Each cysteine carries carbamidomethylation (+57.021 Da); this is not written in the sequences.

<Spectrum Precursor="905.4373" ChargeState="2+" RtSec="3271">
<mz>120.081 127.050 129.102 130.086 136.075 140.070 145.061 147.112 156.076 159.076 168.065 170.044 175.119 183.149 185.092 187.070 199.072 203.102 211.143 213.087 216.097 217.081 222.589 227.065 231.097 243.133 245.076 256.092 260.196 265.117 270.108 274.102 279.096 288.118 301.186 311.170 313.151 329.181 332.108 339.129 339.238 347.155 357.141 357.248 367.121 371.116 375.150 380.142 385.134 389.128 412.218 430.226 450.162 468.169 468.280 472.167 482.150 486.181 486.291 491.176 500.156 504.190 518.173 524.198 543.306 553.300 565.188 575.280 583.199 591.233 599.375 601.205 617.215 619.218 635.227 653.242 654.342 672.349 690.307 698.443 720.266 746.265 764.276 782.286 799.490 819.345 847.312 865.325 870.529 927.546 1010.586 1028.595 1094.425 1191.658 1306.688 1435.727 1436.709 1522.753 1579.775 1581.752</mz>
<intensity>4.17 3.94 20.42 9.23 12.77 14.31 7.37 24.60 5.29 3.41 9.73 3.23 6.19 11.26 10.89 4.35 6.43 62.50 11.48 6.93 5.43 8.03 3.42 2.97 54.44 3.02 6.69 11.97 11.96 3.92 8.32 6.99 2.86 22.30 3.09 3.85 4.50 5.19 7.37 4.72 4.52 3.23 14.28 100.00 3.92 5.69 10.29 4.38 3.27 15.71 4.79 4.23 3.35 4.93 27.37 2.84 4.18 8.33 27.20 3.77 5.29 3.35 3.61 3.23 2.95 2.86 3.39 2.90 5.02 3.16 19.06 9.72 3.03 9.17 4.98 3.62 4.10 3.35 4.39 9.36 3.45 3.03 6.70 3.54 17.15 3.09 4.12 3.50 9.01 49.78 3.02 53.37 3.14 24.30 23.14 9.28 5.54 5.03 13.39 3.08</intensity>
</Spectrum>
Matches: {"TEGSEDYTGATVIEPLK": "99%"}
PTMs: none
Molecular formula: C78H124N18O31
Theoretical neutral mass: 1808.8680 Da
Error: -4.4 ppm
Intensity explained: 81%
Backbone bonds with an ion: 15 of 16
Precursor neutral mass: 1808.860 Da
Residues whose order the peaks leave open: T1-E2
Assignments: 127.050 [int. GS-H2O] | 129.102 [y1-H2O] | 130.086 [y1-NH3] | 136.075 [imm Y] | 145.061 [int. GS] | 147.112 [y1] | 159.076 [int. TG] | 183.149 [int. PL-CO] | 187.070 [int. EG] | 199.072 [int. SE-H2O] | 203.102 [a2] | 211.143 [int. PL] | 213.087 [b2-H2O] | 217.081 [int. SE] | 227.065 [int. ED-H2O] | 231.097 [b2] | 243.133 [int. IE] | 245.076 [int. ED] | 256.092 [int. EGS-H2O] | 260.196 [y2] | 265.117 [int. YT] | 270.108 [b3-H2O] | 274.102 [int. EGS] | 279.096 [int. DY] | 288.118 [b3] | 329.181 [int. GATV] | 332.108 [int. SED] | 339.238 [y3-H2O] | 347.155 [a4] | 357.141 [b4-H2O] | 357.248 [y3] | 375.150 [b4] | 380.142 [int. DYT] | 389.128 [int. GSED] | 468.280 [y4-H2O] | 486.181 [b5-H2O] | 486.291 [y4] | 504.190 [b5] | 599.375 [y5] | 601.205 [b6-H2O] | 619.218 [b6] | 698.443 [y6] | 764.276 [b7-H2O] | 782.286 [b7] | 799.490 [y7] | 865.325 [b8-H2O] | 870.529 [y8] | 927.546 [y9] | 1010.586 [y10-H2O] | 1028.595 [y10] | 1094.425 [b11-H2O] | 1191.658 [y11] | 1306.688 [y12] | 1435.727 [y13] | 1522.753 [y14] | 1579.775 [y15]

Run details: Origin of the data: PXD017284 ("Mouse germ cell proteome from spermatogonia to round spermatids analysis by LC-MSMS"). The sample analysed here came from Mus musculus. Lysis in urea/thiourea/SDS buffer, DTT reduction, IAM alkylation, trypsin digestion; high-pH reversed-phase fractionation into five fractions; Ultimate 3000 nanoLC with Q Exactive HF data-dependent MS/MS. The sample: material: male germ cells; fraction: fraction 1. Digest: trypsin. Spectra from Q Exactive HF, fragmentation method HCD.